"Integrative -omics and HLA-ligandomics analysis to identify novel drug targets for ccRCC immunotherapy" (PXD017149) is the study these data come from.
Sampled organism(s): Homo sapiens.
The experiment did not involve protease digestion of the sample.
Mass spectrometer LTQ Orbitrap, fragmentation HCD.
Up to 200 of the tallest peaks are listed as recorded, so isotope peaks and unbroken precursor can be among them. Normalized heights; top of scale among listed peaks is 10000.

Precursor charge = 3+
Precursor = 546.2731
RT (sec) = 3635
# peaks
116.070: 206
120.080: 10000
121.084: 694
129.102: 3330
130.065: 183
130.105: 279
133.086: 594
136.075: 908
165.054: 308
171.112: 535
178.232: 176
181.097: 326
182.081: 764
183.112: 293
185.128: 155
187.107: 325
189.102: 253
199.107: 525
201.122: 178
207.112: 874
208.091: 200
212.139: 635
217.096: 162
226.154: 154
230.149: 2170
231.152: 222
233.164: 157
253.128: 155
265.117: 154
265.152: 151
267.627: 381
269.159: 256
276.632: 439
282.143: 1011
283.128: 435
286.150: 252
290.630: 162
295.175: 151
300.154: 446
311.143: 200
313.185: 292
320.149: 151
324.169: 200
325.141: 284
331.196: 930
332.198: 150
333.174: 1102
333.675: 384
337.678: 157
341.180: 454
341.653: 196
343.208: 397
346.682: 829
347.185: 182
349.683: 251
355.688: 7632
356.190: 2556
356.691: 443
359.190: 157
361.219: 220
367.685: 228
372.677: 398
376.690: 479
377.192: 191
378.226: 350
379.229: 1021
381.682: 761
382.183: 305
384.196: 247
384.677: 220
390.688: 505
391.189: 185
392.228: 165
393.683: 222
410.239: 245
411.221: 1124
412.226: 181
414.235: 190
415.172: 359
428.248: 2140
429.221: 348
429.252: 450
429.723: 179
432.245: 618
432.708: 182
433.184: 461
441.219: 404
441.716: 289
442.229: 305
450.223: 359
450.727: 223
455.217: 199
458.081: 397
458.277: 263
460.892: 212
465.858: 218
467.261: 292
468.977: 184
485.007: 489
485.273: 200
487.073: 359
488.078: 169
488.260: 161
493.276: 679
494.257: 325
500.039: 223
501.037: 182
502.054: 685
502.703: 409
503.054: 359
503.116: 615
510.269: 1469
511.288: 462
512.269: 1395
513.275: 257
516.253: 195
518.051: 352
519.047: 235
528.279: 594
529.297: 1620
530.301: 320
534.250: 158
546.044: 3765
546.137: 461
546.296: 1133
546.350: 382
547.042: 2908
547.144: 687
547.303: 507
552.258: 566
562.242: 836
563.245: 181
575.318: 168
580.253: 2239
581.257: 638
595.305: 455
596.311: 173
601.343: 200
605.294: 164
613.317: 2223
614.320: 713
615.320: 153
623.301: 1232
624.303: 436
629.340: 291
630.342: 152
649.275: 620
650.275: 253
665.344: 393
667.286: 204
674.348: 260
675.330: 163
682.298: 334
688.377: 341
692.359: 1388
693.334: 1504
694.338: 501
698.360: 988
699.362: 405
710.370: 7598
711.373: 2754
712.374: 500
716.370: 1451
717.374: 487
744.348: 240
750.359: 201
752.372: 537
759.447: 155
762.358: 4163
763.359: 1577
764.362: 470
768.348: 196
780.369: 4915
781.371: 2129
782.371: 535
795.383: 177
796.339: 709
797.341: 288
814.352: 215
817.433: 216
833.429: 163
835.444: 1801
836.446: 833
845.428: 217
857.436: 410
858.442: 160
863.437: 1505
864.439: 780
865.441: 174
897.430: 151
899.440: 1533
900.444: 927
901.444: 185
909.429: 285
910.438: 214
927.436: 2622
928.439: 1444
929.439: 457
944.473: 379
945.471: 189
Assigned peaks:
- y1, 182.081
- y2, 283.128
- y3, 411.221
- y4, 512.269
- y5, 613.317
- y6, 710.370
- y6^2, 355.688
- y7, 857.436
- y7^2, 429.221
- y8, 944.473
- b2, 286.150
- b3, 433.184
- b3^2, 217.096
- b4, 580.253
- b4^2, 290.630
- b5, 693.334
- b6, 780.369
- b6^2, 390.688
- b7, 927.436
- y2-H2O, 265.117
- y4-H2O, 494.257
- y5-H2O, 595.305
- y6-H2O, 692.359
- y6-H2O^2, 346.682
- b3-H2O, 415.172
- b3-H2O^2, 208.091
- b4-CH4SO, 516.253
- b4-H2O, 562.242
- b5-CH4SO, 629.340
- b5-H2O, 675.330
- b6-CH4SO, 716.370
- b6-H2O, 762.358
- b6-H2O^2, 381.682
- b7-CH4SO, 863.437
- b7-H2O, 909.429
- b7-H2O^2, 455.217
- a4, 552.258
- a5, 665.344
- a6, 752.372
- a7, 899.440
- internal PT-CO, 171.112
- internal PT-H2O, 181.097
- internal LS-H2O, 183.112
- internal PT, 199.107
- internal LS, 201.122
- internal TK-H2O, 212.139
- internal TK, 230.149
- internal PTT-H2O, 282.143
- internal PTT, 300.154
- internal TTK-H2O, 313.185
- internal TTK, 331.196
- internal PTTK, 428.248
- internal TTKT, 432.245
- internal PTTKT, 529.297
- immonium F, 120.080
- immonium Y, 136.075
- immonium F+i, 121.084
- internal TK+i, 231.152
- internal TTK+i, 332.198
- y6-H2O^2+i, 347.185
- y6^2+i, 356.190
- y6^2+2i, 356.691
- b6-H2O^2+i, 382.183
- b6^2+i, 391.189
- y3+i, 412.226
- internal PTTK+i, 429.252
- y7^2+i, 429.723
- y4+i, 513.275
- internal PTTKT+i, 530.301
- b4-H2O+i, 563.245
- b4+i, 581.257
- y5-H2O+i, 596.311
- y5+i, 614.320
- y5+2i, 615.320
- b5-CH4SO+i, 630.342
- b5+i, 694.338
- y6+i, 711.373
- y6+2i, 712.374
- b6-CH4SO+i, 717.374
- b6-H2O+i, 763.359
- b6-H2O+2i, 764.362
- b6+i, 781.371
- b6+2i, 782.371
- y7+i, 858.442
- b7-CH4SO+i, 864.439
- b7-CH4SO+2i, 865.441
- a7+i, 900.444
- a7+2i, 901.444
- b7-H2O+i, 910.438
- b7+i, 928.439
- b7+2i, 929.439
- y8+i, 945.471
Likeliest peptide: ERM(ox)FLSFPTTKTY (confidence 99%)
Modified residues: oxidation on M3
Elemental formula: C75H113N17O22S
Monoisotopic mass: 1635.7967 Da
Precursor error: +0.5 ppm
Share of listed intensity explained: 66%
Cleavages seen: 11 of 12
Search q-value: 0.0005
Residues whose order the peaks leave open: E1-R2